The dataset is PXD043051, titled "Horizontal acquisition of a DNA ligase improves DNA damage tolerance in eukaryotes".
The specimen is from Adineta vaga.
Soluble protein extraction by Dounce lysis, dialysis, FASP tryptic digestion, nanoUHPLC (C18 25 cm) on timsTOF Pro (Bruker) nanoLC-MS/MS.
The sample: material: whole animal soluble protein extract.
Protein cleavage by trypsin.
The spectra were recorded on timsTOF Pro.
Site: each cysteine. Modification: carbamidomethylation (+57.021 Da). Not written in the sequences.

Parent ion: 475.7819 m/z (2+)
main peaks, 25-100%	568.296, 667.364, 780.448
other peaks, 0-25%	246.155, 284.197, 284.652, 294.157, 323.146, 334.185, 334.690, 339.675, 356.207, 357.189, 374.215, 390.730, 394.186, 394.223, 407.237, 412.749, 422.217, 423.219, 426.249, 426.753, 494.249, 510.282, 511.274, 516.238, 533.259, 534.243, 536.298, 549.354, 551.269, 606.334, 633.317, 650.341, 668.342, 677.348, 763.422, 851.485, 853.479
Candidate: VAIVGHQAR, probability 99%
Mods: none
Elemental formula: C41H71N15O11
Precursor mass error: +3.7 ppm
Backbone bonds with an ion: 7 of 8
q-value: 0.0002
Measured neutral mass: 949.549 Da
Explained peaks: 246.155 (y(2)) | 284.197 (b(3)) | 284.652 (y(5)(2+)) | 294.157 (VGH internal) | 323.146 (GHQ internal) | 334.185 (y(6)(2+)) | 356.207 (y(3)-18) | 357.189 (y(3)-17) | 374.215 (y(3)) | 390.730 (y(7)(2+)) | 394.186 (GHQA internal) | 422.217 (VGHQ internal) | 426.249 (y(8)(2+)) | 494.249 (y(4)-17) | 511.274 (y(4)) | 551.269 (y(5)-17) | 568.296 (y(5)) | 650.341 (y(6)-17) | 667.364 (y(6)) | 763.422 (y(7)-17) | 780.448 (y(7)) | 851.485 (y(8))